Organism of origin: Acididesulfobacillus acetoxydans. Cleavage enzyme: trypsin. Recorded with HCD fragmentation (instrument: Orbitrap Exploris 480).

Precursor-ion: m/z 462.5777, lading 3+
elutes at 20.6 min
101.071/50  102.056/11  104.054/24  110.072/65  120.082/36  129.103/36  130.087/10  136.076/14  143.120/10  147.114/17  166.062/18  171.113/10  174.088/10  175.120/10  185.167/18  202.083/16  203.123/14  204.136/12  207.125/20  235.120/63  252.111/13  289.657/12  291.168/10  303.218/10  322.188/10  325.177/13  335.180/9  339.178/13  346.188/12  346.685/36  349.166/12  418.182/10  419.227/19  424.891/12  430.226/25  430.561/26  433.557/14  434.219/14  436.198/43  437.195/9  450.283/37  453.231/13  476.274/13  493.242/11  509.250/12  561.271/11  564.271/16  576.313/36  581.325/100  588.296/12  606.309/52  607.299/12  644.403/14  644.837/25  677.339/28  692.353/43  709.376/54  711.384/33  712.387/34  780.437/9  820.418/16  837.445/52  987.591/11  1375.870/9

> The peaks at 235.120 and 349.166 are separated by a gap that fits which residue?
gap=114.046; residue=asparagine (N); residue mass=114.043

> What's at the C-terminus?
Lysine, symbol K.

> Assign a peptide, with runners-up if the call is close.
PHNSLGAQMFRK 0.99

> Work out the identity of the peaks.
101.071,imm(Q)
104.054,imm(M)
110.072,imm(H)
120.082,imm(F)
129.103,y1-18
130.087,y1-17
143.120,int. LG-28
147.114,y1
171.113,int. LG
174.088,int. NS-28
202.083,int. NS
207.125,a2
235.120,b2
252.111,int. HN
291.168,y4^2+
303.218,y2
339.178,b7^2+
346.685,y5-17^2+
349.166,b3
418.182,b4-18
419.227,y7^2+
430.226,y11^3+
430.561,y11^3+ 13C
436.198,b4
450.283,y3
576.313,y10^2+
581.325,y4
588.296,b6-18
606.309,b6
644.837,y11^2+
677.339,b7
692.353,y5-17
709.376,y5
780.437,y6
820.418,y7-17
837.445,y7